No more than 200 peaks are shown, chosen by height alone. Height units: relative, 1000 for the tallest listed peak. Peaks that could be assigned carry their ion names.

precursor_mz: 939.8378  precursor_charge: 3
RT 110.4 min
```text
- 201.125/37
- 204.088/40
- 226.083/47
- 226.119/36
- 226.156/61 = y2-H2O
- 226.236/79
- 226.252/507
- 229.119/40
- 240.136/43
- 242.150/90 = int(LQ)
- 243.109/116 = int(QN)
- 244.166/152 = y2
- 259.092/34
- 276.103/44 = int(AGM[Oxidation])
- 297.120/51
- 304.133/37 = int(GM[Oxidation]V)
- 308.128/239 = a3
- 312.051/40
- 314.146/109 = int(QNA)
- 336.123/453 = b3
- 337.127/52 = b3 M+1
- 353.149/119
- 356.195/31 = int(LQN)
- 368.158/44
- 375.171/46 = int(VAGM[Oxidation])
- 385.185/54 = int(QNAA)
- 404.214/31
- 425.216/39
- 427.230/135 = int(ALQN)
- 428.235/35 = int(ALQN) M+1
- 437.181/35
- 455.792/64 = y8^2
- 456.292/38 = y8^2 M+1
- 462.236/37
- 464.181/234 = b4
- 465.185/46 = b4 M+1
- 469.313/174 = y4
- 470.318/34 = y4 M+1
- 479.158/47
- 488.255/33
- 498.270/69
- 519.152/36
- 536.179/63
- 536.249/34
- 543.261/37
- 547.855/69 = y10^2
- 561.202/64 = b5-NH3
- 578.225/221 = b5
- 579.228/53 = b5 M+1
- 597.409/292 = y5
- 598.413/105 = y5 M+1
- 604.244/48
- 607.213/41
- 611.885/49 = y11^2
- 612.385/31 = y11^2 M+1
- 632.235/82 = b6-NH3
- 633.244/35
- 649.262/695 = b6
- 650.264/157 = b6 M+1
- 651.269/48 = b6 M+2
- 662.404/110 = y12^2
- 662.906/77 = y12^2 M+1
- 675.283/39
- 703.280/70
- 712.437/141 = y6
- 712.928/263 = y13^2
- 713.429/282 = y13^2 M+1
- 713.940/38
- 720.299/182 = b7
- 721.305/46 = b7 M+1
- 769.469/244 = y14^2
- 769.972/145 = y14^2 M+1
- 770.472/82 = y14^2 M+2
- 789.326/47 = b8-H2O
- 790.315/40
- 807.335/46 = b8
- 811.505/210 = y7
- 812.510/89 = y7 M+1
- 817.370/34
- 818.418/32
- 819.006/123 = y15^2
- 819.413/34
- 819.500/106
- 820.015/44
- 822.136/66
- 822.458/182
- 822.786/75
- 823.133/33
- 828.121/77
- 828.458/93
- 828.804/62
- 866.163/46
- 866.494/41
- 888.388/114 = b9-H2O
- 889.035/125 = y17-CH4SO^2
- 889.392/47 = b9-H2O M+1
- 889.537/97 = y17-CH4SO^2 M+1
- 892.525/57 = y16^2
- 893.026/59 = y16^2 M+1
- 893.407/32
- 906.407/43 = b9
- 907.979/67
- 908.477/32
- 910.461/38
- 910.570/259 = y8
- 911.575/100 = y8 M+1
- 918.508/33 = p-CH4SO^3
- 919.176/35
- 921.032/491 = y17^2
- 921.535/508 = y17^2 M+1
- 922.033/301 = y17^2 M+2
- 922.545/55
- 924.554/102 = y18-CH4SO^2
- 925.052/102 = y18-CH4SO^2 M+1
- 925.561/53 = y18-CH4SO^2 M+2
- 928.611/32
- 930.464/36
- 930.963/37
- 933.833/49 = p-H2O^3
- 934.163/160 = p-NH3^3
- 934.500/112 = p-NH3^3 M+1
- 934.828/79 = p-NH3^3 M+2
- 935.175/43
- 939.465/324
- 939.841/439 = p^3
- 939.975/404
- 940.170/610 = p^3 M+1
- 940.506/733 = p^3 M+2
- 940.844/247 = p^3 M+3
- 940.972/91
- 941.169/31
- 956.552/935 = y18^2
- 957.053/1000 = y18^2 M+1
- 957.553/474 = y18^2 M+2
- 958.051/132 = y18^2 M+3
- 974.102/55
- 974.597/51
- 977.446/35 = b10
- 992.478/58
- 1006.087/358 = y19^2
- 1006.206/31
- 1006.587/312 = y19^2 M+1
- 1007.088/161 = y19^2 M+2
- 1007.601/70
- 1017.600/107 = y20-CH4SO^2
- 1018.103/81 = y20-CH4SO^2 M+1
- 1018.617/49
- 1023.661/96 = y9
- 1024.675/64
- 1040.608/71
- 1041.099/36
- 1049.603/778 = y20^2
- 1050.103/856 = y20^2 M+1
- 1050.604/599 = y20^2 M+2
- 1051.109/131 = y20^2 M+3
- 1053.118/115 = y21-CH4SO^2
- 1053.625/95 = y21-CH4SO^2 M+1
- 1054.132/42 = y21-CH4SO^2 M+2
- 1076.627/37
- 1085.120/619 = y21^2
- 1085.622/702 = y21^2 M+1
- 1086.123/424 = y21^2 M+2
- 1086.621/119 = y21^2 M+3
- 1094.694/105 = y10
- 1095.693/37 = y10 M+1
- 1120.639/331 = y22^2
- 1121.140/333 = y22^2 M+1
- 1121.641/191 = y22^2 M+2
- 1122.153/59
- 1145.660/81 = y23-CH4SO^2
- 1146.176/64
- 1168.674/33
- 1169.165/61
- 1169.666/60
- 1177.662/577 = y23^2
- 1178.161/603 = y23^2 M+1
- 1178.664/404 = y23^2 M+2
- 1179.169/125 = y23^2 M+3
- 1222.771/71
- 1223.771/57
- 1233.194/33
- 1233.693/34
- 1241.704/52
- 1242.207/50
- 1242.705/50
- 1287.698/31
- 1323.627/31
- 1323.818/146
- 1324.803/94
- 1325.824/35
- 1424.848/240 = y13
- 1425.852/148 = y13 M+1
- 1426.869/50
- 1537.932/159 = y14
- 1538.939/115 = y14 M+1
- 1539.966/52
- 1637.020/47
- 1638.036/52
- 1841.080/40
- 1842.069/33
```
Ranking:
1. C[Trioxidation]ALQNAASVAGM[Oxidation]VLTTQAIVVDKPKPK: 85%
2. something unlisted: 15%
Mods: trioxidation on C1 and oxidation on M12 | Elemental formula: C120H209N33O40S2 | Calculated mass: 2816.4776 Da | Error: +5.0 ppm | Matched intensity: 80%

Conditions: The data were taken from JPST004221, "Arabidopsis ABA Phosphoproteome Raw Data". Material from Arabidopsis thaliana was analysed. Sample details: strain: Col-0; genotype: wild type; material: shoot; treatment: abscisic acid (ABA); dose: 50 µM; time: 90 min; extract: phosphopeptide enrichment (HAMMOC). Peptides were produced with trypsin as the protease. Which instrument and fragmentation? Q Exactive and HCD.